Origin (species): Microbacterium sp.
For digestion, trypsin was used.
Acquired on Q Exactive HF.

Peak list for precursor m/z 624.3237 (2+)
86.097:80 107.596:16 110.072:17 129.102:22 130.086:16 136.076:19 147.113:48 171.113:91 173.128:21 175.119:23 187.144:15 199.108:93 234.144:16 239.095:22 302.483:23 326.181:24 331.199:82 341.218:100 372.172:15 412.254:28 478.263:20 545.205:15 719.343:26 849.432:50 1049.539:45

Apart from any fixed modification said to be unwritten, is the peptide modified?
None.

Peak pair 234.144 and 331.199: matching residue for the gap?
The gap comes to 97.055. The residue that fits is proline (P), residue mass 97.053.

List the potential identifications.
TPSLYAHFPSK (99%)

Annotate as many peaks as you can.
147.113 [y1], 234.144 [y2], 331.199 [y3], 478.263 [y4], 849.432 [y7], 1049.539 [y9], 199.108 [b2], 129.102 [y1-H2O], 130.086 [y1-NH3], 171.113 [a2], 86.097 [imm(L/I)], 110.072 [imm(H)], 136.076 [imm(Y)]

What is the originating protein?
TetR/AcrR family transcriptional regulator (PWF71_01855, A0AAJ5VBY1, Microbacterium maritypicum), residues 36 to 46; number of other genes with the same peptide: 1.

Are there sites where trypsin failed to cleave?
No missed sites.

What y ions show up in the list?
y1, y2, y3, y4, y7 and y9.

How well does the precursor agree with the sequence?
With a calculated m/z of 624.3246, the error comes to -1.4 ppm.